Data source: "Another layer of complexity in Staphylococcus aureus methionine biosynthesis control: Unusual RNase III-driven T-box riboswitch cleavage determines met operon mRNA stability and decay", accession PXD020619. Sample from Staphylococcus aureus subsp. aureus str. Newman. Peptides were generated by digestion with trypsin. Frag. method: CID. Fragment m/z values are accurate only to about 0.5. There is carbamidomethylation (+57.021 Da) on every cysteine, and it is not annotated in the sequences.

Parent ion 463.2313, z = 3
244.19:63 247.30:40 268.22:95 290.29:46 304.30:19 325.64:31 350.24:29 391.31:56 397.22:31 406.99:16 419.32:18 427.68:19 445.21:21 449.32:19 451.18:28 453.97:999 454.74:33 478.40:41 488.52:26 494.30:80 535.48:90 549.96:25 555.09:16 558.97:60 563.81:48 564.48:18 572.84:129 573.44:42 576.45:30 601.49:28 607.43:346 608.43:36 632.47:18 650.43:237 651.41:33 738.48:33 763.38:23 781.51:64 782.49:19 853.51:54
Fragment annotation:
244.19 → y2 +PK
478.40 → y4 +PH
535.48 → y5 +G
650.43 → y6 +D
781.51 → y7 +M
391.31 → y7 2+
268.22 → b2 +(pyro)-QR
397.22 → b3 +E
494.30 → b4 +P
607.43 → b5 +L
738.48 → b6 +M
853.51 → b7 +D
572.84 → b10 2+ +GPH
608.43 → b5 13C
651.41 → y6 13C
782.49 → y7 13C
Call: (pyro)-QREPLMDGPHPK (0.99)
Molecular formula: C60H94N18O18S | Monoisotopic mass: 1386.6714 Da | Intensity explained: 46% | Bond coverage: 8 of 11 | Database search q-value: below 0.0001 | Organism: Staphylococcus aureus | Neutral mass: 1386.672 Da